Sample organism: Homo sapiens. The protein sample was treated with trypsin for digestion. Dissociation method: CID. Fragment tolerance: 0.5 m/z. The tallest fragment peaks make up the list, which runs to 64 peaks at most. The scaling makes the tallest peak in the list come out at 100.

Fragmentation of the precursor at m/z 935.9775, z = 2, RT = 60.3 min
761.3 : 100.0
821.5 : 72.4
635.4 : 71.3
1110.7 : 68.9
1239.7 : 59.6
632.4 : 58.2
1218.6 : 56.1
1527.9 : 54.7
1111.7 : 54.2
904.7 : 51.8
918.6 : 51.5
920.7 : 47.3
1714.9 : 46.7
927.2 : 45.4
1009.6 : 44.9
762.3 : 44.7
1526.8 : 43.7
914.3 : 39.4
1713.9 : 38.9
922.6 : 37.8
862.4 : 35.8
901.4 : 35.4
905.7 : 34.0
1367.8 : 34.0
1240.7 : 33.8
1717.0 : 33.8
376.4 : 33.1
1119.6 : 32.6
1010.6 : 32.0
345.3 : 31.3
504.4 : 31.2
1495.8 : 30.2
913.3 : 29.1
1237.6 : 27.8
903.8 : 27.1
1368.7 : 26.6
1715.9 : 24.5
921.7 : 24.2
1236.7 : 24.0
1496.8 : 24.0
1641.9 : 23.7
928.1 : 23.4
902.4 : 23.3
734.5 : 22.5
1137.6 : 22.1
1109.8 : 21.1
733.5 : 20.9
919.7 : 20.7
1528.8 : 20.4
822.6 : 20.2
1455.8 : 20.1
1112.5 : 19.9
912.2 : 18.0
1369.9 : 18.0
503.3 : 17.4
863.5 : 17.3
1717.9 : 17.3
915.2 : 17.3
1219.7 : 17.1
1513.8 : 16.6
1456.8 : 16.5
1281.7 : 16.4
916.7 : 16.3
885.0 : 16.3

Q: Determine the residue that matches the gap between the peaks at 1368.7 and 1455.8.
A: Delta = 87.1; match: serine (S) (residue mass 87.0).

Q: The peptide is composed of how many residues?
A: Number of residues: 13.

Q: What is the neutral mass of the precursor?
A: First m/z − 1.00728, then × 2: 1869.940 Da.

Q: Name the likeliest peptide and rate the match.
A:
1) (+229.16)-DASEETSTSVMQK(+229.16) 99%

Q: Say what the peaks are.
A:
761.3 → b5
821.5 → y5
635.4 → y3
1110.7 → y8
1239.7 → y9
632.4 → b4
1218.6 → b10-18
1111.7 → y8 M+1
927.2 → p-18(2+)
1009.6 → y7
762.3 → b5 M+1
1526.8 → y12
922.6 → y6
862.4 → b6
1367.8 → b11
1240.7 → y9 M+1
376.4 → y1
1119.6 → b9-18
1010.6 → y7 M+1
345.3 → b1
504.4 → y2
1495.8 → b12
1368.7 → y10
1236.7 → b10
1496.8 → b12 M+1
734.5 → y4
1137.6 → b9
733.5 → a5
822.6 → y5 M+1
1455.8 → y11
1369.9 → y10 M+1
503.3 → b3
863.5 → b6 M+1
1219.7 → b10-18 M+1
1456.8 → y11 M+1

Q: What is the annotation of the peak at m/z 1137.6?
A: The ion at m/z 1137.6 is b9, corresponding to the first 9 residues (DASEETSTS), charge 1+.

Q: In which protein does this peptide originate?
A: Nonsense-mediated mRNA decay factor SMG9 (SMG9, Q9H0W8), residues 51 to 63.

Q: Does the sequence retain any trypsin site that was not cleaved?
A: No missed cleavages.